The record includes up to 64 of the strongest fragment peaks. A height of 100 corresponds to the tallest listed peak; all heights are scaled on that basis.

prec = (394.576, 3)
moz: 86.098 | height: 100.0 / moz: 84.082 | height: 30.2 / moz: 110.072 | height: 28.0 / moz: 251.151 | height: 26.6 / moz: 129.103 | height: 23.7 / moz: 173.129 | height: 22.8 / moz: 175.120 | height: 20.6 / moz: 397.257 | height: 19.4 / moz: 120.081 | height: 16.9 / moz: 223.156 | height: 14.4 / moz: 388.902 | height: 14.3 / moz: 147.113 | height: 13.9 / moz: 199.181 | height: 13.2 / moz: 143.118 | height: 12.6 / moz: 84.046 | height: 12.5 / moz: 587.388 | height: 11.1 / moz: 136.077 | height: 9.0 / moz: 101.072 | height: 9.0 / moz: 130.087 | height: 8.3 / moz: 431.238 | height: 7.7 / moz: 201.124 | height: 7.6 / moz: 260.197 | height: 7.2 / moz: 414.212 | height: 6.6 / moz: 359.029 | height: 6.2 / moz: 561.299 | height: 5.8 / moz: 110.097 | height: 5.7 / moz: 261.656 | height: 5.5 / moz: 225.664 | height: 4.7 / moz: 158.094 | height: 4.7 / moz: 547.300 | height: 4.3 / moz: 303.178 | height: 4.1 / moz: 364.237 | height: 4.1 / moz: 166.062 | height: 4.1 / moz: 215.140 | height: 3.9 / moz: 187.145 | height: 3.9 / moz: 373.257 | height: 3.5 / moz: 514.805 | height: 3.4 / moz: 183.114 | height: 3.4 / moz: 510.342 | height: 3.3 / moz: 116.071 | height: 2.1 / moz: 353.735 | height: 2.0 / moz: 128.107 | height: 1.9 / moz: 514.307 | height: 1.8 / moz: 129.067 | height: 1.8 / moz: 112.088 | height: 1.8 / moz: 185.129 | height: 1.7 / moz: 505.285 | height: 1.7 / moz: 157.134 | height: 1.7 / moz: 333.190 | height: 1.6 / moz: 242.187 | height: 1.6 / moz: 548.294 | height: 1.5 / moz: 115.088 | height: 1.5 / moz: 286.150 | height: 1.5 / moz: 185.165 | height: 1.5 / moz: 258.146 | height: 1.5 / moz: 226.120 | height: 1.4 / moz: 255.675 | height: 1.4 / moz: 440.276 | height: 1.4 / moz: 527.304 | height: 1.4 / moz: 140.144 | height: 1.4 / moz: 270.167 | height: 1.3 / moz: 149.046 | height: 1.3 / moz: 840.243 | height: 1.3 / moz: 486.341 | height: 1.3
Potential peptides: no reliable match

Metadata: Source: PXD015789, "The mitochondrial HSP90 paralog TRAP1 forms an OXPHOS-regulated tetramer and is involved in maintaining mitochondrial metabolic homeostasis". Sample species: Homo sapiens. Conditions of this sample: strain: HEK293T; material: mitochondrial lysate pull-down; treatment: bait: TRAP1 E115A/R402A (low ATPase). Enzymatic digestion was performed using trypsin. The instrument was Q Exactive, and the fragmentation method was HCD.